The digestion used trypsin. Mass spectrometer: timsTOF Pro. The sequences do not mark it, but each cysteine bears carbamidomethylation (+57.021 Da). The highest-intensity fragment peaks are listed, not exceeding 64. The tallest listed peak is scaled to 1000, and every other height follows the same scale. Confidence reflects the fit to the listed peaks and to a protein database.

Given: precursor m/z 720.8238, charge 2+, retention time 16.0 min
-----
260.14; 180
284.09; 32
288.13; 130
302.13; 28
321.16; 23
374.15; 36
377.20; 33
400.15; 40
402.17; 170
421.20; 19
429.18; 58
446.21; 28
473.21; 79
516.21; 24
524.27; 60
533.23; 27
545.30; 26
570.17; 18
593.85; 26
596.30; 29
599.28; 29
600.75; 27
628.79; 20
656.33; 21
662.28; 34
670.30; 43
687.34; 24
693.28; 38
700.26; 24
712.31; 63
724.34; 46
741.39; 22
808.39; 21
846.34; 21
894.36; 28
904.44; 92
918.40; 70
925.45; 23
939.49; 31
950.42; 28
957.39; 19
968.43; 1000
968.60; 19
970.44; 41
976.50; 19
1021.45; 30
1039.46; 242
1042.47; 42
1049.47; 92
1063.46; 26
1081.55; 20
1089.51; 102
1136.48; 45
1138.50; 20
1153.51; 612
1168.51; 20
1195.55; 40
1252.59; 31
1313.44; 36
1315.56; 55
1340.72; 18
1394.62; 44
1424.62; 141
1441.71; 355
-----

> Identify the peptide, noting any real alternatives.
TWNAPM[Oxidation]EAFTEK
Confidence: 99%

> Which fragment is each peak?
377.20 is y_3 | 524.27 is y_4 | 724.34 is y_6 | 968.43 is y_8 | 1039.46 is y_9 | 1153.51 is y_10 | 670.30 is y_11 2+ | 288.13 is b_2 | 402.17 is b_3 | 473.21 is b_4 | 846.34 is b_7 | 950.42 is y_8-H2O | 1021.45 is y_9-H2O | 1089.51 is y_10-CH4SO | 1136.48 is y_10-NH3 | 700.26 is b_6-NH3 | 260.14 is a_2 | 712.31 is precursor-NH3 2+ | 693.28 is internal PM[Oxidation]EAFT